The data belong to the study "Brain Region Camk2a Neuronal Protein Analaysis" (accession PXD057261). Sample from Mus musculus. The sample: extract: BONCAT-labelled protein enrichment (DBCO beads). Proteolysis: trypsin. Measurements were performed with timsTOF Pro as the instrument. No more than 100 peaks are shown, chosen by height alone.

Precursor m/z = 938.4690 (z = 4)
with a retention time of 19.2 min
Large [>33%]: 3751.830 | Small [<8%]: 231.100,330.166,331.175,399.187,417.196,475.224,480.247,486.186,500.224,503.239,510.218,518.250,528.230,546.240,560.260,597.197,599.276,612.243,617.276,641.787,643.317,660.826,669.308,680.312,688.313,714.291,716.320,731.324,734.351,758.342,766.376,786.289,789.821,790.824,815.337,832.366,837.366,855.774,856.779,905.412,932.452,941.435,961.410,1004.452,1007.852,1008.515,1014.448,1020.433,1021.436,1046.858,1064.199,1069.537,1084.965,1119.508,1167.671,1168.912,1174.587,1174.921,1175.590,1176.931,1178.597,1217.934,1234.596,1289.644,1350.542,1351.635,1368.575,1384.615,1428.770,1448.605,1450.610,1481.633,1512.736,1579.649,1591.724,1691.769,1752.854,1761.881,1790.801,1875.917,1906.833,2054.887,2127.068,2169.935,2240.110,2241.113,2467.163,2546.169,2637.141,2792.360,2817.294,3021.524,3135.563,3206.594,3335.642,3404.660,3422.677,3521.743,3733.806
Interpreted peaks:
y9++ 480.247
y14++ 766.376
y21 2240.110
b2 +TE 231.100
b3 +V 330.166
b4 +S 417.196
b5 +E 546.240
b6 +A 617.276
b7 +N 731.324
b8 +T 832.366
b9 +E 961.410
b26 2792.360
b32 3404.660
b4-H2O 399.187
b5-H2O 528.230
b6-H2O 599.276
b7-NH3 714.291
b8-NH3 815.337
b15-NH3 1591.724
precursor++ 1875.917
y21 isotope 2241.113
ID: TEVSEANTEPEPVKPEGLVVNGKEEEPSVEEALSK, 60%; alternatively something else, 40%